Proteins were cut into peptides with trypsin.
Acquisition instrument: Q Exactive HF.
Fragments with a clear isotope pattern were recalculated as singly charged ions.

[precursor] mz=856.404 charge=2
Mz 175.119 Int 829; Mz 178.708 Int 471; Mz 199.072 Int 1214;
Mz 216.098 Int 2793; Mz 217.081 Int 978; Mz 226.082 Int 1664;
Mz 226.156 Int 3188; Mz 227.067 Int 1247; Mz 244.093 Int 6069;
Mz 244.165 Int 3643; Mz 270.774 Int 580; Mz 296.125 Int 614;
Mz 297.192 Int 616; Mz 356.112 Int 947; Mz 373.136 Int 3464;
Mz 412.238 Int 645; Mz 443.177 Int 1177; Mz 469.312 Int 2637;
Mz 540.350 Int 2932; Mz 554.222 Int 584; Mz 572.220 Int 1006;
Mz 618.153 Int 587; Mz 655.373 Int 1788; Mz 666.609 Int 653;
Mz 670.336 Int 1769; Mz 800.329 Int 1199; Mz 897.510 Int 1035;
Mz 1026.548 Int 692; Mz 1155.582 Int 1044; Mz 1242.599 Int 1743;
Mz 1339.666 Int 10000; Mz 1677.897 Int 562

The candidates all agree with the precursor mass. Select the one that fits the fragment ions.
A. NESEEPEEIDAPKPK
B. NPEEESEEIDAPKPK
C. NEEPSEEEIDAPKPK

Option: C; peptide: NEEPSEEEIDAPKPK.

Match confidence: very strong
Peak identities: {"244.17": "y2", "469.31": "y4", "540.35": "y5", "655.37": "y6", "897.51": "y8", "1026.55": "y9", "1155.58": "y10", "1242.60": "y11", "1339.67": "y12", "670.34": "y12++", "244.09": "b2", "373.14": "b3", "226.16": "y2-H2O", "226.08": "b2-H2O", "227.07": "b2-NH3", "356.11": "b3-NH3", "216.10": "a2", "199.07": "int SE-H2O", "217.08": "int SE", "297.19": "int APK", "443.18": "int EEPS", "572.22": "int PSEEE"}